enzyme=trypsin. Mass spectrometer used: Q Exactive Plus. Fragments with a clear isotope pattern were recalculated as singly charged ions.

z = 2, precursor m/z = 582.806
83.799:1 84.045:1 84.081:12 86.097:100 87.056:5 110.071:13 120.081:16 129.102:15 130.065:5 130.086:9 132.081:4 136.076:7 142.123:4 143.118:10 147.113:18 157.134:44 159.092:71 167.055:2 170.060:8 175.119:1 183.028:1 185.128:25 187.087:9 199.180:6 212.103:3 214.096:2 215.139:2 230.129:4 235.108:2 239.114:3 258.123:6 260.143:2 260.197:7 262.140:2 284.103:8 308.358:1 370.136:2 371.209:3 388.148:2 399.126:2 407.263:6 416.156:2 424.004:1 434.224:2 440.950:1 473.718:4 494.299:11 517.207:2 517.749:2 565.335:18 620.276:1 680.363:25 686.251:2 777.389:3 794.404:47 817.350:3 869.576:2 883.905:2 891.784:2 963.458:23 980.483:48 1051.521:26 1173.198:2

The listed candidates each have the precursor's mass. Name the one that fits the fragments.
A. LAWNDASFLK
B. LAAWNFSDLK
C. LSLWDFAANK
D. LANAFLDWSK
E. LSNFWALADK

Answer: A
Matched fragment ions of the b and y series: 11 for A, 5 for B, 2 for C, 4 for D and 3 for E.

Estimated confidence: near certain
Labelled peaks:
| m/z | ion |
|---|---|
| 84.081 | immonium K-NH3 |
| 86.097 | immonium L/I |
| 87.056 | immonium N |
| 120.081 | immonium F |
| 129.102 | y1-H2O |
| 130.086 | y1-NH3 |
| 147.113 | y1 |
| 157.134 | a2 |
| 159.092 | immonium W |
| 185.128 | b2 |
| 230.129 | int AW-CO |
| 235.108 | int SF |
| 258.123 | int AW |
| 260.197 | y2 |
| 371.209 | b3 |
| 388.148 | int NDAS |
| 407.263 | y3 |
| 416.156 | int WND |
| 494.299 | y4 |
| 517.749 | y9-NH3²⁺ |
| 565.335 | y5 |
| 680.363 | y6 |
| 794.404 | y7 |
| 963.458 | y8-NH3 |
| 980.483 | y8 |
| 1051.521 | y9 |